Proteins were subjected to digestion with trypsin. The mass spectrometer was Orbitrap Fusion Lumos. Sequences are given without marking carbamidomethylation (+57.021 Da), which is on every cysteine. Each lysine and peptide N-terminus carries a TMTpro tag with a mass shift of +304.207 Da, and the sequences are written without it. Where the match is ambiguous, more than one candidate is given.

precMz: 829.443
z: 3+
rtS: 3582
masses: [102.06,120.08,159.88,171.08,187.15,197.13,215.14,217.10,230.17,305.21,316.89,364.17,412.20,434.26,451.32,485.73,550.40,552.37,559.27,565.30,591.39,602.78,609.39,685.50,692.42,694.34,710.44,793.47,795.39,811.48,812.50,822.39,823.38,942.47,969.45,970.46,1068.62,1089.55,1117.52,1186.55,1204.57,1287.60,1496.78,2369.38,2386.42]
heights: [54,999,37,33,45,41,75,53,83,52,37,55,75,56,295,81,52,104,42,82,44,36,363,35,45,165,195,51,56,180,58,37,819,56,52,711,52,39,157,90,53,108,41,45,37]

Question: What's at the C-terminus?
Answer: K, that is, lysine.

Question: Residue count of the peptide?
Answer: It has 17 residues.

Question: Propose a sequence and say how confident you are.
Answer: EMEEFFSTLGSLTTGTK, 99%

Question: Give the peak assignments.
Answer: immonium E at 102.06; immonium F at 120.08; int TL-CO at 187.15; int TL at 215.14; cleaved tag at 305.21; b1 at 434.26; y1 at 451.32; y2 at 552.37; b2 at 565.30; y3 at 609.39; y4-H2O at 692.42; b3 at 694.34; y4 at 710.44; y5-H2O at 793.47; a4 at 795.39; y5 at 811.48; b4 at 823.38; b5 at 970.46; y8 at 1068.62; b6 at 1117.52; b7-H2O at 1186.55; b7 at 1204.57; b8-H2O at 1287.60

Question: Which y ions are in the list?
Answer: y1, y2, y3, y4, y5 and y8.